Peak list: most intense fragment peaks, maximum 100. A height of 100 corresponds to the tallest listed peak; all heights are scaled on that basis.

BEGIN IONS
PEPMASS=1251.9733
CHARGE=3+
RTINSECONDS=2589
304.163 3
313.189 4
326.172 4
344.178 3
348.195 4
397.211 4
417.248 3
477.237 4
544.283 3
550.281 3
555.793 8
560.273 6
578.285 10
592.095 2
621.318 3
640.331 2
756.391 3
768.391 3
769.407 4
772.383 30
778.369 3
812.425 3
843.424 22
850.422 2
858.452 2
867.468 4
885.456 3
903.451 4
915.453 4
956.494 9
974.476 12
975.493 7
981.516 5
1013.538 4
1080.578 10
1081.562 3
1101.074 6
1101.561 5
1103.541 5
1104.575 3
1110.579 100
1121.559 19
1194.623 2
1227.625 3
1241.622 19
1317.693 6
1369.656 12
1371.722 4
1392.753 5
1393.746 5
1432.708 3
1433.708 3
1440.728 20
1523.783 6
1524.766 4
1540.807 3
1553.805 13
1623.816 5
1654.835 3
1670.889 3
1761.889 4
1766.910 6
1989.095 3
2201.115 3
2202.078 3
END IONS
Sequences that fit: {"AYLETPVEAFPDVTNLQVNVIAQMPGLAPEEIER": "almost certain, 99%"}
PTMs: none | Chemical formula: C168H265N41O54S | Precursor error: +0.3 ppm | Explained intensity: 72% | Cleavages seen: 19 of 33 | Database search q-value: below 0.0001 | Observed mass: 3752.898 Da
Peak labels:
y10 1110.579
y6 772.383
y7 843.424
y13 1440.728
y11 1241.622
b10 1121.559
y14 1553.805
y12 1369.656
b9 974.476
b5 578.285
y8 956.494
y10++ 555.793
y16 1766.910
b5-H2O 560.273
b10-H2O 1103.541
PVE internal 326.172
b8 903.451
b4 477.237
b3 348.195
PVEA internal 397.211
y9 1013.538
VNV internal 313.189
y11++ 621.318
b13 13C 1433.708
y14-H2O++ 768.391
b20 2201.115
b7-H2O 756.391
b13 1432.708
y3 417.248
y2 304.163
PDVTNL internal 640.331

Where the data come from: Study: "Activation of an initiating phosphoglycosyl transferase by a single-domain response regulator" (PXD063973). In terms of species, the sample is from Myxococcus xanthus DK 1622. The protease used was trypsin. Instrument: Orbitrap Exploris 480; fragmentation: HCD.